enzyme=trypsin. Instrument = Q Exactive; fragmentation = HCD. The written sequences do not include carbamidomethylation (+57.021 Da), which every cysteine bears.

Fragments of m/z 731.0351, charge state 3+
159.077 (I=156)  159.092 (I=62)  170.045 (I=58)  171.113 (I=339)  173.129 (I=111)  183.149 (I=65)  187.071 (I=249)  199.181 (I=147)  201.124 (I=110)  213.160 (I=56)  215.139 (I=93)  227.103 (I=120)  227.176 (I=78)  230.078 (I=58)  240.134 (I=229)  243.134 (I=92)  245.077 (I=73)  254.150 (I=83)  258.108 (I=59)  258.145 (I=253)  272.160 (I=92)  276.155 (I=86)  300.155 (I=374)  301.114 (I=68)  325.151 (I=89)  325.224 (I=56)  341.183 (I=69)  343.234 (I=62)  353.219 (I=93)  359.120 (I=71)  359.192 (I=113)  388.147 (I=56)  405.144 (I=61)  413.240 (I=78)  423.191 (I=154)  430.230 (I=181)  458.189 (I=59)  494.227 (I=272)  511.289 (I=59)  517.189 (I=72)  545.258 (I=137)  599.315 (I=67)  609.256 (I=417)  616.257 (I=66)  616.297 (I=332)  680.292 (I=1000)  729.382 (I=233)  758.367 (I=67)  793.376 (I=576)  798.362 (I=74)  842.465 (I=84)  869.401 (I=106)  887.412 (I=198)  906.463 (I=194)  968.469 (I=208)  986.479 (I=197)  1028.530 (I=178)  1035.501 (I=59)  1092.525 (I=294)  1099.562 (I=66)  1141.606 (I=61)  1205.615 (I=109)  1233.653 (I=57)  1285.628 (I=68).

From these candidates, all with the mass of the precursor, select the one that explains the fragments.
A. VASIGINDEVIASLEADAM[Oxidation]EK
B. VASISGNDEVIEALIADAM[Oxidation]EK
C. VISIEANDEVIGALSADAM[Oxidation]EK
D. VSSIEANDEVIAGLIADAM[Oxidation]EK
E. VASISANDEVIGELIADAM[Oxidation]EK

E. Match counts for b and y ions: 7 for A, 10 for B, 6 for C, 8 for D and 17 for E.

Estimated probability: 99%
Marked peaks:
159.077,int(AS)
171.113,b2
173.129,int(SI-28)
187.071,int(GE)
199.181,int(LI-28)
201.124,int(SI)
213.160,int(VI)
215.139,int(EL-28)
227.176,int(LI)
230.078,int(ND)
240.134,b3-18
243.134,int(EL)
245.077,int(DE)
254.150,int(ASI-18)
258.108,int(ADA)
258.145,b3
272.160,int(ASI)
276.155,y2
300.155,int(IGE)
301.114,int(AND)
353.219,b4-18
359.120,int(NDE)
359.192,y3-64
388.147,int(SAND)
405.144,int(ADAM[Oxidation])
413.240,int(IGEL)
423.191,y3
430.230,y4-64
458.189,int(NDEV)
494.227,y4
511.289,b6-18
545.258,y5-64
609.256,y5
616.297,y6-64
680.292,y6
729.382,y7-64
758.367,b8
793.376,y7
842.465,y8-64
869.401,b9-18
887.412,b9
906.463,y8
968.469,b10-18
986.479,b10
1028.530,y10-64
1035.501,y9
1092.525,y10
1099.562,b11
1141.606,y11-64
1205.615,y11
1285.628,b13